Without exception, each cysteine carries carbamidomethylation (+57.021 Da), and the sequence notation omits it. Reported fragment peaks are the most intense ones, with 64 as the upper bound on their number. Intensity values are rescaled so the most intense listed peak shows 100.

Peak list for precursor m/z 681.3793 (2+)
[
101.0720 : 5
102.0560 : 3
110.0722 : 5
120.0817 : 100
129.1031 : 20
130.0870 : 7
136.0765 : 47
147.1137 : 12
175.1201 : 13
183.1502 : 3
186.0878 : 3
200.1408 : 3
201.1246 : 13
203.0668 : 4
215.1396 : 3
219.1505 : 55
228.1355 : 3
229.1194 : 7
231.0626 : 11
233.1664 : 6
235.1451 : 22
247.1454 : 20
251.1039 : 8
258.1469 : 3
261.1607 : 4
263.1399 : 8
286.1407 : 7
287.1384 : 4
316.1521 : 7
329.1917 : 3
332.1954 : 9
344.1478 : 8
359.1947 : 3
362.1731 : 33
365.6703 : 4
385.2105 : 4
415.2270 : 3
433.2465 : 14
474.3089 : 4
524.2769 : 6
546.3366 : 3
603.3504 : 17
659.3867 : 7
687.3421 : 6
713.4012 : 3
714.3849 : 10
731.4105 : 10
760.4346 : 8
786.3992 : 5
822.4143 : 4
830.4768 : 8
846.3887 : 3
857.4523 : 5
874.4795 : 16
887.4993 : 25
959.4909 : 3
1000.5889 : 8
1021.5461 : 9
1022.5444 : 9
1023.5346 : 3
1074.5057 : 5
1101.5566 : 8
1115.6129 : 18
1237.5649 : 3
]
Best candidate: FVDLGVQGLTGQK
Reliability: very strong, 99%
Next best: -
Molecular formula: C61H100N16O19; Explained intensity: 61%; Cleavages seen: 9 of 12
Assigned peaks:
101.0720 → Q immonium
120.0817 → F immonium
129.1031 → y1-H2O
130.0870 → y1-NH3
147.1137 → y1
186.0878 → int. QG
200.1408 → int. VQ-CO
201.1246 → int. DL-CO
215.1396 → int. LT
219.1505 → a2
228.1355 → int. VQ
229.1194 → int. DL
247.1454 → b2
258.1469 → y2-NH3
286.1407 → int. DLG
287.1384 → int. TGQ
332.1954 → y3
362.1731 → b3
385.2105 → int. VDLG
433.2465 → y4
603.3504 → y6
713.4012 → y7-H2O
714.3849 → y7-NH3
731.4105 → y7
830.4768 → y8
887.4993 → y9
1000.5889 → y10
1115.6129 → y11

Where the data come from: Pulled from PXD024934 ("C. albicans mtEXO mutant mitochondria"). Species sampled: Candida albicans. The sample: material: isolated mitochondria; extract: FASP trypsin digest. Cleaved with trypsin. Tandem mass spectra were obtained on LTQ Orbitrap Elite by means of HCD fragmentation.